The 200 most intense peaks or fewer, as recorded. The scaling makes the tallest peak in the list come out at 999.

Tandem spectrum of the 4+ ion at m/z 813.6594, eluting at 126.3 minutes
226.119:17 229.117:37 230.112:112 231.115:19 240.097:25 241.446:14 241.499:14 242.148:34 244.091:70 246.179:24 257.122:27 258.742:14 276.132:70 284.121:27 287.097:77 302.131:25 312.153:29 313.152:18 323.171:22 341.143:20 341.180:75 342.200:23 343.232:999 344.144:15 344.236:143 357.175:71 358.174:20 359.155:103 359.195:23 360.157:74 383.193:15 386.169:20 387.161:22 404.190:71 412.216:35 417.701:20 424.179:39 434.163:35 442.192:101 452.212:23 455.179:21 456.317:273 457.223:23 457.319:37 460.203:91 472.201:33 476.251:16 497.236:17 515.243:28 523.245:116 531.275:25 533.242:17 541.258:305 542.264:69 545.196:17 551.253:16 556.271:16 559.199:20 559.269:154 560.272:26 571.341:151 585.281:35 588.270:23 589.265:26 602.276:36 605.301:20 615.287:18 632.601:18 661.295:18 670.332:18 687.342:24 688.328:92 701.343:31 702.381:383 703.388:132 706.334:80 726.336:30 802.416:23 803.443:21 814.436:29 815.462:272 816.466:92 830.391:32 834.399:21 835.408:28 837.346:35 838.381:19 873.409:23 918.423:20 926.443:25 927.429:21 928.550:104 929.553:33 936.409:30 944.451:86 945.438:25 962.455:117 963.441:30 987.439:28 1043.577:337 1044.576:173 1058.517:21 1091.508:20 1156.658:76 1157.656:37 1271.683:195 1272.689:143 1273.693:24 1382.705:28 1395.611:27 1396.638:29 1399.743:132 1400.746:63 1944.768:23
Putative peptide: SAAETVFQQFGGGDVSGTLQDIDLIMDIPVK
Match probability: 99%
Mods: none; Molecular formula: C143H227N35O49S; Calculated mass: 3250.6068 Da; Share of listed intensity explained: 80%; Source protein: Flagellar motor switch protein FliN (fliN, P15070); Position in protein: 33-63; Precursor neutral mass: 3250.608 Da; Stretches of unproven order: S1-A3, F10-D14, V15-L19, V30-K31
Assigned peaks: y2+ (246.179), y3+ (343.232), y4+ (456.317), y5+ (571.341), y6+ (702.381), y7+ (815.462), y8+ (928.550), y9+ (1043.577), y10+ (1156.658), y11+ (1271.683), y12+ (1399.743), b3+ (230.112), b4+ (359.155), b5+ (460.203), b6+ (559.269), b7+ (706.334), b8+ (834.399), b9+ (962.455), b14+ (1395.611), y12-NH3+ (1382.705), b4-H2O+ (341.143), b5-H2O+ (442.192), b6-H2O+ (541.258), b7-H2O+ (688.328), b9-H2O+ (944.451), b10-H2O+ (1091.508), a6+ (531.275), int(DI) (229.117), int(LQ) (242.148), int(QD) (244.091), int(QQ) (257.122), int(FQ) (276.132), int(AET-H2O) (284.121), int(GGGD) (287.097), int(AET) (302.131), int(IDL) (342.200), int(DID) (344.144), int(LQD) (357.175), int(IMD) (360.157), int(FQQ) (404.190), int(DIDL) (457.223), int(QDID) (472.201), int(TVFQ) (476.251), b3+ 13C (231.115), y3+ 13C (344.236), y4+ 13C (457.319), b6-H2O+ 13C (542.264), b6+ 13C (560.272), y6+ 13C (703.388), y7+ 13C (816.466), y8+ 13C (929.553), y9+ 13C (1044.576), y10+ 13C (1157.656), y11+ 13C (1272.689), y11+ 13C2 (1273.693), y12+ 13C (1400.746)

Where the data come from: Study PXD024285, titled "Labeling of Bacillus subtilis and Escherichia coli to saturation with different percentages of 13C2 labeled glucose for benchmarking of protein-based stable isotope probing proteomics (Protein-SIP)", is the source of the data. The study's record names Escherichia coli and Bacillus subtilis subsp. subtilis 6051-HGW. Conditions of this sample: strain: K12; material: cells; medium: M9 minimal medium with glucose; treatment: glucose-2-13C labeling; dose: 0% 13C2 glucose (natural abundance). The peptides come from proteins digested with trypsin. Acquisition details: instrument Q Exactive Plus, fragmentation HCD.